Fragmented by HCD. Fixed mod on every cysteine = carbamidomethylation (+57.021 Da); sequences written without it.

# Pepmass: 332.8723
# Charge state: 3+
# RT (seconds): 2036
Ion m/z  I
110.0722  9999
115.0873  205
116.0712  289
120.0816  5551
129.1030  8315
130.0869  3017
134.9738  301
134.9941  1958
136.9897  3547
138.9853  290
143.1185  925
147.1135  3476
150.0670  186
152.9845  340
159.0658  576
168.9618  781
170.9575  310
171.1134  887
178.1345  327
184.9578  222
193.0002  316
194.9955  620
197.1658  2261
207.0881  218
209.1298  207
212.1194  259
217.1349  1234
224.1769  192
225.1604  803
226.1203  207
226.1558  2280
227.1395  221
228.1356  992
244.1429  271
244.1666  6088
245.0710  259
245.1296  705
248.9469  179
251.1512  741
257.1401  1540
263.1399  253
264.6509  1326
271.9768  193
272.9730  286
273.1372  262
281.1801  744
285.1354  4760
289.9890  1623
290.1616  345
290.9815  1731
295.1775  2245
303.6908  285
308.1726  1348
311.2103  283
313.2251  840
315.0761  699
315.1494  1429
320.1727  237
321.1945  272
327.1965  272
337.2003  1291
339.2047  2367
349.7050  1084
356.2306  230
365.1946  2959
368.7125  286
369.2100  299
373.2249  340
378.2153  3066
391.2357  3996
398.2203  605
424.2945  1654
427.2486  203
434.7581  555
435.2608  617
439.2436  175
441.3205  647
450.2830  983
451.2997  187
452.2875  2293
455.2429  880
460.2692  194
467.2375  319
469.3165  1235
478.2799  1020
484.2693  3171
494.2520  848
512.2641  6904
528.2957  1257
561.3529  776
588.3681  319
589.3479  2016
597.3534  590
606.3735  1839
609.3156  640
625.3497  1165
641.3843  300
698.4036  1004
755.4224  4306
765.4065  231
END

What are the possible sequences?
KLGGLHFPK, high, 99%

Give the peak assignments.
147.1135: y_1; 244.1666: y_2; 391.2357: y_3; 528.2957: y_4; 264.6509: y_4^2; 641.3843: y_5; 321.1945: y_5^2; 698.4036: y_6; 349.7050: y_6^2; 755.4224: y_7; 378.2153: y_7^2; 434.7581: y_8^2; 356.2306: b_4; 469.3165: b_5; 606.3735: b_6; 303.6908: b_6^2; 129.1030: y_1-H2O; 130.0869: y_1-NH3; 227.1395: y_2-NH3; 373.2249: y_3-H2O; 224.1769: b_2-H2O; 225.1604: b_2-NH3; 339.2047: b_4-NH3; 451.2997: b_5-H2O; 452.2875: b_5-NH3; 226.1558: b_5-H2O^2; 588.3681: b_6-H2O; 589.3479: b_6-NH3; 295.1775: b_6-NH3^2; 368.7125: b_7-NH3^2; 441.3205: a_5; 327.1965: precursor-NH3^3; 143.1185: int LG-CO; 171.1134: int LG; 217.1349: int FP-CO; 228.1356: int LGG; 245.1296: int FP; 251.1512: int LH; 257.1401: int HF-CO; 285.1354: int HF; 308.1726: int GLH; 365.1946: int GGLH; 398.2203: int LHF; 455.2429: int GLHF; 110.0722: imm. H; 120.0816: imm. F; 435.2608: y_8^2 13C

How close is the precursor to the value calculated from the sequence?
The computed m/z is 332.8712; the error is therefore +3.4 ppm.

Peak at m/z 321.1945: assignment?
m/z 321.1945 is y_5^2: the last 5 residues (LHFPK), charge 2+.

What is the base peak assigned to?
For m/z 110.0722, the assignment is imm. H: the immonium ion of histidine.

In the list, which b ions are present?
b4, b5 and b6.